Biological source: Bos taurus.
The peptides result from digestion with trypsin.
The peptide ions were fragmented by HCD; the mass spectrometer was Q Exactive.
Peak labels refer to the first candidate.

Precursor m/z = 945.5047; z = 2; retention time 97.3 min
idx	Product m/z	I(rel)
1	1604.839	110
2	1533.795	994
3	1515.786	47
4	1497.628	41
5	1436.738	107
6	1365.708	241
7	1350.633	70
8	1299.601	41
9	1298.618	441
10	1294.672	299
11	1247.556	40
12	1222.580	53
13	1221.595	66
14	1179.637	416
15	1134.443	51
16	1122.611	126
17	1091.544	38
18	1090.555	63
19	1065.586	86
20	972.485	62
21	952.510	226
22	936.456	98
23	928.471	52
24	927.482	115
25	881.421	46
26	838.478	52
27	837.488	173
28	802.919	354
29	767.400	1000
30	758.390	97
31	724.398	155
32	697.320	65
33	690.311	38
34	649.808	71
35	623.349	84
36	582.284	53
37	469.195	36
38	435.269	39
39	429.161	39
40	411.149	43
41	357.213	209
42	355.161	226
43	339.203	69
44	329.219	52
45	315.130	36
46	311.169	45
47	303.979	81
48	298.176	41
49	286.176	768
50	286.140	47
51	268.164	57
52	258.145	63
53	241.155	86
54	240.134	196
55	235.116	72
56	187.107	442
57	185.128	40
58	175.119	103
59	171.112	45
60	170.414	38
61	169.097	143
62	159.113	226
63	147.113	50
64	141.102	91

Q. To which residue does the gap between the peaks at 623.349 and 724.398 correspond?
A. Peak-to-peak difference 101.049; matches threonine (T), residue mass 101.048.

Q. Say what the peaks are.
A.
767.40  y15(2+)
1533.80  y15
286.18  b3
187.11  b2
1179.64  y11
802.92  y16(2+)
1294.67  y12
1365.71  y13
952.51  y8
159.11  a2
355.16  int. PAAD
357.21  b4
240.13  int. APA
837.49  y7
724.40  y6
169.10  b2-H2O
1122.61  y10
1604.84  y16
1436.74  y14
175.12  y1
758.39  y15-H2O(2+)
1065.59  y9
623.35  y5
339.20  b4-H2O
268.16  b3-H2O
329.22  a4
1515.79  y15-H2O
286.14  int. GLN[Deamidated]
171.11  int. VA
311.17  int. APAA
435.27  y3
315.13  int. AADG

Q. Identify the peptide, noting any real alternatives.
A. {"SVVAPAADGGLN[Deamidated]LTSTFLR": "99%"}

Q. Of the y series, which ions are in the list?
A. y1, y3, y5, y6, y7, y8, y9, y10, y11, y12, y13, y14, y15 and y16.